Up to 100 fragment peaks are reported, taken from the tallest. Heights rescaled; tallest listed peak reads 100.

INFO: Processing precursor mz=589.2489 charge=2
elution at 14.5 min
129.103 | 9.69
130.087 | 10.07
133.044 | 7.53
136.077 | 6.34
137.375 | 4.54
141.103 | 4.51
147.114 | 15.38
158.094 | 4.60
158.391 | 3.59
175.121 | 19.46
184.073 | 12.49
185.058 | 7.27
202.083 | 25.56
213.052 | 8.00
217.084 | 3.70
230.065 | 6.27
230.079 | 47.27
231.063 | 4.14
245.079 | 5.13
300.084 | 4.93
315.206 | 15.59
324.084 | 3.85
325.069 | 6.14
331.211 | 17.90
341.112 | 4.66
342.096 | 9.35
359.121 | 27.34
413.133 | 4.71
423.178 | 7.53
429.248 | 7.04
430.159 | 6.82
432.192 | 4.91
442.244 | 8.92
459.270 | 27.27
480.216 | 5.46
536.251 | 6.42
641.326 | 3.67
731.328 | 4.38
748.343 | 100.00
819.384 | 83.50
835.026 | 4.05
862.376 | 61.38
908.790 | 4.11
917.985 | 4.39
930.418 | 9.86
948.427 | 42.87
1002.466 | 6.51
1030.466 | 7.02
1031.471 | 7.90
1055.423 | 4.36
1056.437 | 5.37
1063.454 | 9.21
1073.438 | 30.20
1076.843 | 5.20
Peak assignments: y1+ 175.121 | y3+ 331.211 | y4+ 459.270 | y6+ 748.343 | y7+ 819.384 | y8+ 948.427 | y9+ 1063.454 | b2+ 230.079 | b3+ 359.121 | b4+ 430.159 | y1-NH3+ 158.094 | y4-NH3+ 442.244 | y8-H2O+ 930.418 | b2-NH3+ 213.052 | b3-H2O+ 341.112 | b3-NH3+ 342.096 | b4-NH3+ 413.133 | a2+ 202.083 | internal DE-CO 217.084 | internal DE 245.079 | immonium C(cam) 133.044
Best hit: NDEAC[+57.0215]EQGVR, probability 0.99
Modifications: carbamidomethylation on C5; Error: +0.3 ppm; Share of listed intensity explained: 62%; Cleavages seen: 7 of 9; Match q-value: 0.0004; Order not fixed by the main ion series: C5-E6, G8-V9

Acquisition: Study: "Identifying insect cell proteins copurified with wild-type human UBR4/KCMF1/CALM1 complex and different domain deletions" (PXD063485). Sample source (organism): Trichoplusia ni. The sample: strain: High Five cells; material: purified recombinant human UBR4/KCMF1/CALM1 complex with copurified insect proteins; extract: HisTrap affinity and size-exclusion purification. The protease here was trypsin. Spectra were acquired by HCD fragmentation; the instrument was Orbitrap Exploris 480.